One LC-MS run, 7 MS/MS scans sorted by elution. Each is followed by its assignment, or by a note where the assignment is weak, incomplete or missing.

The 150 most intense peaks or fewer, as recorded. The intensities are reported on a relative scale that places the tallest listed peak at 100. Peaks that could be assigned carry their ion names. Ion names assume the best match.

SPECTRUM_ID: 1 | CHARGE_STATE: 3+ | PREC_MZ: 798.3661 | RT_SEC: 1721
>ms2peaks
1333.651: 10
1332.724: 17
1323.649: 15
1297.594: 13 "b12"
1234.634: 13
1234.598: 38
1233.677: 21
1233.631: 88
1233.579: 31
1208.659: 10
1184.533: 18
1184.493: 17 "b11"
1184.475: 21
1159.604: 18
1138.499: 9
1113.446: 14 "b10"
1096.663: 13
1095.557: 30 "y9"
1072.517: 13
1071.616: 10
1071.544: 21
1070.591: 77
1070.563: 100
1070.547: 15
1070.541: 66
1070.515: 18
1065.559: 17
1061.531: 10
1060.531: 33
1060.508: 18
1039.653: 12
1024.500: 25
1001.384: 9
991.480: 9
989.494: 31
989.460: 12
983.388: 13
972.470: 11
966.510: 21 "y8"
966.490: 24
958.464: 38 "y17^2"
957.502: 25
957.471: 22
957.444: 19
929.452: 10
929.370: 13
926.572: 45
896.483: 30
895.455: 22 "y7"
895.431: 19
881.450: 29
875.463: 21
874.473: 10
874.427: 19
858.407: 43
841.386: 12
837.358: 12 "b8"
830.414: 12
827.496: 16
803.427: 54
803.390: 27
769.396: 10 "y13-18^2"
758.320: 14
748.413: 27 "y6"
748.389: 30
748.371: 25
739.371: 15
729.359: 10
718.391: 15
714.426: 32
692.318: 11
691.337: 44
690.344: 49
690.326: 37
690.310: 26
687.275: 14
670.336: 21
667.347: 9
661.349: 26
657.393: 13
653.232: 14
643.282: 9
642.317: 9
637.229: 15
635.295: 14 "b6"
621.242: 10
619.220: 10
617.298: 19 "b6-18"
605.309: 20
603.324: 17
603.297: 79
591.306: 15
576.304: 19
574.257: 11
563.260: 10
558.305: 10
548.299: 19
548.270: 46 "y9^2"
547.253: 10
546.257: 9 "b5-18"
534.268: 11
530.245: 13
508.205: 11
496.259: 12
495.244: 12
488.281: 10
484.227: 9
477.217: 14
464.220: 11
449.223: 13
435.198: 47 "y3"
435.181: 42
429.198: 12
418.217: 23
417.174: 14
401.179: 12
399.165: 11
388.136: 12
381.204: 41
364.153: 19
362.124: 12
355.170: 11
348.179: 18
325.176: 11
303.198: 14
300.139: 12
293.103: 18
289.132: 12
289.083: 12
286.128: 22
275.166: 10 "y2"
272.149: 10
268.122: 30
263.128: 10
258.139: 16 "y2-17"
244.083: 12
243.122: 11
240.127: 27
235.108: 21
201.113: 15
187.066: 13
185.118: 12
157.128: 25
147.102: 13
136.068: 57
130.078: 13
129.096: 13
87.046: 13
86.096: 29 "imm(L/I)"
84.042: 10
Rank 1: AIYESASDFEALEAFSLLC[Carbamidomethyl]QK isolated at M+1
Confidence in the match: 50%
Lower-ranked matches: something unlisted (prob. 50%)

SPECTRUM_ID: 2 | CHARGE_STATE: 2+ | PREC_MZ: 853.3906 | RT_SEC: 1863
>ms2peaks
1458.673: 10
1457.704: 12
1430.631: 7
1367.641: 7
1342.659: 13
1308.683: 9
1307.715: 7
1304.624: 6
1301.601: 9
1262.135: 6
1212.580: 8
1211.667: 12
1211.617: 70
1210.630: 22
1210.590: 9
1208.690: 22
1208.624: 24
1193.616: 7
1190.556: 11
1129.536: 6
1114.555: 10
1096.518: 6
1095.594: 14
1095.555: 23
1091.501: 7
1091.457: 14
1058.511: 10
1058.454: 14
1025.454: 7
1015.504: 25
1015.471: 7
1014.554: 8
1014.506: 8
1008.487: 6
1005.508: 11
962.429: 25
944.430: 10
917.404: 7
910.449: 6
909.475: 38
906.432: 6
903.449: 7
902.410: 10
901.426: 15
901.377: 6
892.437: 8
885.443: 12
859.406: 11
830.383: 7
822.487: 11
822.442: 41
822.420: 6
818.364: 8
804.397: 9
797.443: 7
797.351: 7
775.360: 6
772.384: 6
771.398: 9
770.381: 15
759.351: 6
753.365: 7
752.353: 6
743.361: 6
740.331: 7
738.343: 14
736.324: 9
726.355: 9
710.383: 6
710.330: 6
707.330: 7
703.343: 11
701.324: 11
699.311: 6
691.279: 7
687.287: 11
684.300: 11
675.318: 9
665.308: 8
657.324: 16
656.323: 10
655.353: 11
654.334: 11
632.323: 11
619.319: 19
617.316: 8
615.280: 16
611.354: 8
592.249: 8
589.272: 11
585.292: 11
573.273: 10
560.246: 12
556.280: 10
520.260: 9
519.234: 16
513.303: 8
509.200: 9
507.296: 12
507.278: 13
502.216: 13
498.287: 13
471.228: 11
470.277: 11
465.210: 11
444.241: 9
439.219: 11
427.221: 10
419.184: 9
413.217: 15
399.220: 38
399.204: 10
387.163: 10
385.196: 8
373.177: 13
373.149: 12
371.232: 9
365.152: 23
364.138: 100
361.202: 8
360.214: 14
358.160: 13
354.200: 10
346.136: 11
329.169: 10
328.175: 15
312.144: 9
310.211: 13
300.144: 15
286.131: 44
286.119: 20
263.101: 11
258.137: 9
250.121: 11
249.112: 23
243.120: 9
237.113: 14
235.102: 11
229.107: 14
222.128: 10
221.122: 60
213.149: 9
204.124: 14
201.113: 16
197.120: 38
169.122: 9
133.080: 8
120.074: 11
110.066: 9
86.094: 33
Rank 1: no reliable match

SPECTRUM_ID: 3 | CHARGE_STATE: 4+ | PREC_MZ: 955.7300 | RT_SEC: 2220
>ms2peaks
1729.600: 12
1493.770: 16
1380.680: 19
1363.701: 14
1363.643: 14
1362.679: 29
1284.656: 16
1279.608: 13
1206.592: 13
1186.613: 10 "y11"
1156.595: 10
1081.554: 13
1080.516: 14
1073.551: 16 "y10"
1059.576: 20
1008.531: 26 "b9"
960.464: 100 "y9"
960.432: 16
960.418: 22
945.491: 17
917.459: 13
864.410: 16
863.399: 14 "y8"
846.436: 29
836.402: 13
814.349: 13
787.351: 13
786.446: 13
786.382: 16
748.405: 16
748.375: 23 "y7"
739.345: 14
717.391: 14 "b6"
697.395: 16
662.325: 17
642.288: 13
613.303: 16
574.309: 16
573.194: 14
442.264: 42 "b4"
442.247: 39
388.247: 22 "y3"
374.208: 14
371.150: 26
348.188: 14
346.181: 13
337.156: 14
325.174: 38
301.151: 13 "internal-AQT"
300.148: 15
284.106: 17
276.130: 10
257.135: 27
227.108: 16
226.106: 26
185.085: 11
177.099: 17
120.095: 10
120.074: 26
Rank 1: [Carbamidomethyl]-VSVVFQSFGFVPIETPHLEYAQTLLPDASSDIQK
Confidence in the match: 40%
Lower-ranked matches: something unlisted (prob. 60%)

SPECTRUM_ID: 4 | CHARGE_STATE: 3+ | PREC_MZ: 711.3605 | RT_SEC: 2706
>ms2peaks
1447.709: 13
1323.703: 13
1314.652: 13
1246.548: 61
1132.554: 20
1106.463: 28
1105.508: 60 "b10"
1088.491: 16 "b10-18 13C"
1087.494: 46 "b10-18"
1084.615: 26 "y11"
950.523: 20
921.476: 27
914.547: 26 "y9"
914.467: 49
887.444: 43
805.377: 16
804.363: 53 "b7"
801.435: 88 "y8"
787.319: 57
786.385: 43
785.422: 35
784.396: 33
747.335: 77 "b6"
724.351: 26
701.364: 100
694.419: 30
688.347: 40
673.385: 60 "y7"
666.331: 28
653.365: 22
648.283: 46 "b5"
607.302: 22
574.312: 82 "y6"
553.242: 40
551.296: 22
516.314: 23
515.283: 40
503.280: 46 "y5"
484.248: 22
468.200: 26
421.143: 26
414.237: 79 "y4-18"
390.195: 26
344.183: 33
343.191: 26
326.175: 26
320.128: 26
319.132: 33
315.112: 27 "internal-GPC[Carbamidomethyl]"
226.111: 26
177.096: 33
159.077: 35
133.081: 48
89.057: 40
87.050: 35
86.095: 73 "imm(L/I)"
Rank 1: [Carbamidomethyl]-LGPC[Carbamidomethyl]YVGPFGLLQVAADGIK
Confidence in the match: 70%
Lower-ranked matches: something unlisted (prob. 30%)

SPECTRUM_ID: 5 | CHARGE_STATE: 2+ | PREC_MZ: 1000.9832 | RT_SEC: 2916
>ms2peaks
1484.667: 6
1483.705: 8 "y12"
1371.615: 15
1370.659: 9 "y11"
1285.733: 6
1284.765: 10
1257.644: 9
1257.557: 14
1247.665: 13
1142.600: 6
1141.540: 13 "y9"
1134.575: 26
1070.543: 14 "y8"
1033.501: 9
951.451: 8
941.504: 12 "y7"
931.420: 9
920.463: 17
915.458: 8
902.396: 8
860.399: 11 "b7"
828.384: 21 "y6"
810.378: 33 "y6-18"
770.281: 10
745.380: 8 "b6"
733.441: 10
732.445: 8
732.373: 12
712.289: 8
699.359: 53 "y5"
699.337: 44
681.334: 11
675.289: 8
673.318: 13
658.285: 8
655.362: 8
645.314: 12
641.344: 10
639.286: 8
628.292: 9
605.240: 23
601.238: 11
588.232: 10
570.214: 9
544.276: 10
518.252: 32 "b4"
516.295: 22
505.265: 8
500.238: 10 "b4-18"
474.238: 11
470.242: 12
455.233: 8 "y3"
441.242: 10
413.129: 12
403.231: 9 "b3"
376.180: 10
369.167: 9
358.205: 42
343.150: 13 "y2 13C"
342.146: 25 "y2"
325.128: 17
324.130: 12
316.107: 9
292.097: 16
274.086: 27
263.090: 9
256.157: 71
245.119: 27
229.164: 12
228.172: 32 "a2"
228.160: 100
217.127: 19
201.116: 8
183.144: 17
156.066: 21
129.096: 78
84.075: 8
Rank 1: [Carbamidomethyl]-VVFDLNDAEIEPFLWH
Confidence in the match: 65%
Lower-ranked matches: something unlisted (prob. 35%)

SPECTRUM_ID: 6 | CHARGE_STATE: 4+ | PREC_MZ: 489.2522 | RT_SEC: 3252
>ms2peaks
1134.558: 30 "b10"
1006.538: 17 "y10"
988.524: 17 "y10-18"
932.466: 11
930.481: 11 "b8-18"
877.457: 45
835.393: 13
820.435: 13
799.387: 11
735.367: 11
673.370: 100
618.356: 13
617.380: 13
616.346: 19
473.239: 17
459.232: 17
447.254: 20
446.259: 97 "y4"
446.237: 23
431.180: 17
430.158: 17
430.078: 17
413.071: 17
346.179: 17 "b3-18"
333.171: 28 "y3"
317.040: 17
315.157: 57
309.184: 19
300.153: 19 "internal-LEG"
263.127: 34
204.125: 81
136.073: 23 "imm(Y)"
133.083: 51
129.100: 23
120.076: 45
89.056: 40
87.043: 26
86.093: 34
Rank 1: YVTLQETLEGFGGILEGK
Confidence in the match: 35%
Lower-ranked matches: something unlisted (prob. 65%)

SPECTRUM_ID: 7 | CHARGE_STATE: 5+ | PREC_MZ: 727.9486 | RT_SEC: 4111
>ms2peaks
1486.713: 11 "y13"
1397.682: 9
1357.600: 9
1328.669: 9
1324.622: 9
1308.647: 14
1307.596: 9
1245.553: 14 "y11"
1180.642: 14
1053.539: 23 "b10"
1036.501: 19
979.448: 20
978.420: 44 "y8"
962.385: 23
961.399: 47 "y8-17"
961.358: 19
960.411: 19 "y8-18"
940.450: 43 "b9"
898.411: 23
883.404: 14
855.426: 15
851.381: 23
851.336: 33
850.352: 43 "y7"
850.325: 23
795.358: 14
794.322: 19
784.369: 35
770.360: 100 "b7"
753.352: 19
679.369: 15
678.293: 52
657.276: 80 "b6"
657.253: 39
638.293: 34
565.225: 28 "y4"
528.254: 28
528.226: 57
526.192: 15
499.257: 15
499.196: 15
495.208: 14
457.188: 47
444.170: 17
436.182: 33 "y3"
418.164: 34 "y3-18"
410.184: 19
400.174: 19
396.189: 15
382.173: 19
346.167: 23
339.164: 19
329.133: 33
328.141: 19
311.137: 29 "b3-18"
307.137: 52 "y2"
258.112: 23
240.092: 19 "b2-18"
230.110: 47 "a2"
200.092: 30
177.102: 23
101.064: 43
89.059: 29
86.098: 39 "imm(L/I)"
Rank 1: [Carbamidomethyl]-AEAQAEILGLAQQVANNFHSIQGPIQGDLEEC[Carbamidomethyl]K
Confidence in the match: 25%
Lower-ranked matches: AE[Carbamidomethyl]AQAEILGLAQQVANNFHSIQGPIQGDLEEC[Carbamidomethyl]K (prob. 5%); AEAQAE[Carbamidomethyl]ILGLAQQVANNFHSIQGPIQGDLEEC[Carbamidomethyl]K (prob. 5%); something unlisted (prob. 65%)
The doubt is over which residue is modified.

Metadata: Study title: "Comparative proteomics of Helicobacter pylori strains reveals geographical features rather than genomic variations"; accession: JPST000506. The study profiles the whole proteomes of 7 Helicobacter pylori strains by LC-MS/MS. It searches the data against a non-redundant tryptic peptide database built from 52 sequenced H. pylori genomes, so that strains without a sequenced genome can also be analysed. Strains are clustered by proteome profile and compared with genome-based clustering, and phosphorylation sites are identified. Protease used: trypsin.